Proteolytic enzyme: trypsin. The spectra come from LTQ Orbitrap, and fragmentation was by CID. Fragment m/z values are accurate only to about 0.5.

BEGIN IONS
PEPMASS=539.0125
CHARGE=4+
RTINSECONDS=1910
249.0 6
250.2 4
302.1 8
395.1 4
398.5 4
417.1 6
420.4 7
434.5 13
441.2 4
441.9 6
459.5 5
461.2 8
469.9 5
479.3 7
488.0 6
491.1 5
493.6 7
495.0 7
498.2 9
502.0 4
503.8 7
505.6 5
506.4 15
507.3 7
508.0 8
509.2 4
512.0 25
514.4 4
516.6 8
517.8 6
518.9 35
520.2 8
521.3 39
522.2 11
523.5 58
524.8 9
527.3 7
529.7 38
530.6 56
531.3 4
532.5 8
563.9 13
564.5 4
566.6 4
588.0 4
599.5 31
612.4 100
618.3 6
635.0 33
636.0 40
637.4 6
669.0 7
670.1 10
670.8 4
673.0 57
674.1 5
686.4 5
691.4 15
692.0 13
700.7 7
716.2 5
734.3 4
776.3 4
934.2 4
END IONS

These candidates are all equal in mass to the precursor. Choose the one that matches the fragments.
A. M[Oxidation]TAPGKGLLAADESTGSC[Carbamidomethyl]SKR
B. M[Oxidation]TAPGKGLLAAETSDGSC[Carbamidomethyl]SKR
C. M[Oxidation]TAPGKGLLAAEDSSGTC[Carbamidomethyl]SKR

A

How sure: very strong
Peak identities: 637.4 is y5 | 506.4 is y9^2 | 563.9 is y10^2 | 599.5 is y11^2 | 635.0 is y12^2 | 691.4 is y13^2 | 612.4 is y18^3 | 249.0 is b2 | 417.1 is b4 | 514.4 is b11^2 | 636.0 is y19^3 or b13^2